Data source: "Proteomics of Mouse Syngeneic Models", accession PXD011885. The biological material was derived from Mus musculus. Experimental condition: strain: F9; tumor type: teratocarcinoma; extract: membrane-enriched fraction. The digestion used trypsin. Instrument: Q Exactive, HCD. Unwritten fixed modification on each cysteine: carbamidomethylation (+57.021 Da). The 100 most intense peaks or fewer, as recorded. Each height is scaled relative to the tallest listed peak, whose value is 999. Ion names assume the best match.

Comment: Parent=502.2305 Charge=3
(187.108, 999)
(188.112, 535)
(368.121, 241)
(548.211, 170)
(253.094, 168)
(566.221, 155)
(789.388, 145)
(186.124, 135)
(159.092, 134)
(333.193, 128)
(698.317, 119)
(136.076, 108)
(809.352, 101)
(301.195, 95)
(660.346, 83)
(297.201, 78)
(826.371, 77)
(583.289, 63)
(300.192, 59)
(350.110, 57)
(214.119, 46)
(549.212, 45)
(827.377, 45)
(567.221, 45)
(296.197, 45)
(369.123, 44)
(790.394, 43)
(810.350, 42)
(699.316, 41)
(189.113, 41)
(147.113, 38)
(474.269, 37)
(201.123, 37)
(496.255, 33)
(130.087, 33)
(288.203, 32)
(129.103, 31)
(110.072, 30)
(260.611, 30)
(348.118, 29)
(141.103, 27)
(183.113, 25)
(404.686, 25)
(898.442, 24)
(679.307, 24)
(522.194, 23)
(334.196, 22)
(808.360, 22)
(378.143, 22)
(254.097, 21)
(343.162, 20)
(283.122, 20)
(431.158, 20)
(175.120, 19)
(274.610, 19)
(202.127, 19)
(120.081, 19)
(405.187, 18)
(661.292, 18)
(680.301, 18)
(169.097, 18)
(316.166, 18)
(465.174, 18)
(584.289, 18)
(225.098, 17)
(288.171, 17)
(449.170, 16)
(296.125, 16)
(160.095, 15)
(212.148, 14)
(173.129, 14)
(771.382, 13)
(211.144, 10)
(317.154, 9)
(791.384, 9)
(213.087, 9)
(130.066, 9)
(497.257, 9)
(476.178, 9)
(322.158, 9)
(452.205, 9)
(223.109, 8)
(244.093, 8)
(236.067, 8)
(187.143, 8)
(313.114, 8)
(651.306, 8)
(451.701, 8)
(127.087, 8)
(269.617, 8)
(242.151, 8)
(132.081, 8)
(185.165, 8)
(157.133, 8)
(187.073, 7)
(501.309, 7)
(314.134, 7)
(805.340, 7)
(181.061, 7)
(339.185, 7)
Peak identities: y1 147.113, y2 333.193, y3 496.255, y4 583.289, y5 698.317, y6 826.371, b2 253.094, b3 368.121, b4 465.174, b5 566.221, b6 679.307, y1-18 129.103, y1-17 130.087, y2-17 316.166, y5-18 680.301, y6-18 808.360, y6-17 809.352, y6-18(2+) 404.686, b3-18 350.110, b5-18 548.211, b5-18(2+) 274.610, b6-18 661.292, a2 225.098, a6 651.306, int DP 213.087, int IQ 242.151, int QD 244.093, int DPT-18 296.125, int DPT 314.134, imm(H) 110.072, imm(Y) 136.076, imm(W) 159.092, imm(W) 13C 160.095, b2 13C 254.097, y2 13C 334.196, b3 13C 369.123, y6-18(2+) 13C 405.187, y3 13C 497.257, b5-18 13C 549.212, b5 13C 567.221, y4 13C 584.289, y5 13C 699.316, y6-17 13C 810.350, y6 13C 827.377
Sequences that fit:
#1 DHDPTIQDSYWK - 0.99
Modifications: none
Error: +4.4 ppm
Bonds covered: 10 of 11
Protein: GTPase ERas (Eras, Q7TN89)
Taxon: Mus musculus
Precursor neutral mass: 1503.670 Da
Residues whose order the peaks leave open: D1-H2